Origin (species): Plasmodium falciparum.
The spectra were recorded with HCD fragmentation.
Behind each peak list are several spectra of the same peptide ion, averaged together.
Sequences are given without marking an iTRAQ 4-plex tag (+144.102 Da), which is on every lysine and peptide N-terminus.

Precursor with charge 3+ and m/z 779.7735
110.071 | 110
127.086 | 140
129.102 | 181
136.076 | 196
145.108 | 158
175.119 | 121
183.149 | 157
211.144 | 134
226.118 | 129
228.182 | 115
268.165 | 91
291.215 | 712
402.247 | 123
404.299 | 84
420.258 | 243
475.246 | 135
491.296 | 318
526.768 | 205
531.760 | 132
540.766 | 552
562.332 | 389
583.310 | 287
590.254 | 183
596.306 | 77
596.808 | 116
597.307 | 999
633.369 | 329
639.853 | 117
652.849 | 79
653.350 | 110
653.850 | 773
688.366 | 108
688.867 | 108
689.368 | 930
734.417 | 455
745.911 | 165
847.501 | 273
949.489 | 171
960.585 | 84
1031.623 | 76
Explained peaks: y1 +K at 291.215, y2 +E at 420.258, y3 +A at 491.296, y4 +A at 562.332, y5 +A at 633.369, y6 +T at 734.417, y7 +L at 847.501, y8 +I at 960.585, y9 +A at 1031.623, b4 at 590.254, b6 +KS at 949.489, b6²⁺ at 475.246, b7²⁺ +M at 540.766, b8²⁺ +L at 597.307, b9²⁺ +L at 653.850, b10²⁺ +A at 689.368, b11²⁺ +I at 745.911, y2-H2O at 402.247, b7-H2O²⁺ at 531.760, cleaved tag at 145.108
Shortlist: {"TDNDKSMLLAILTAAAEK": "99%"}
PTMs: only the fixed ones
Calculated monoisotopic mass: 2336.2987 Da
Explained intensity: 73%
Bonds covered: 13 of 17
Residues whose order the peaks leave open: T1-D4, K5-S6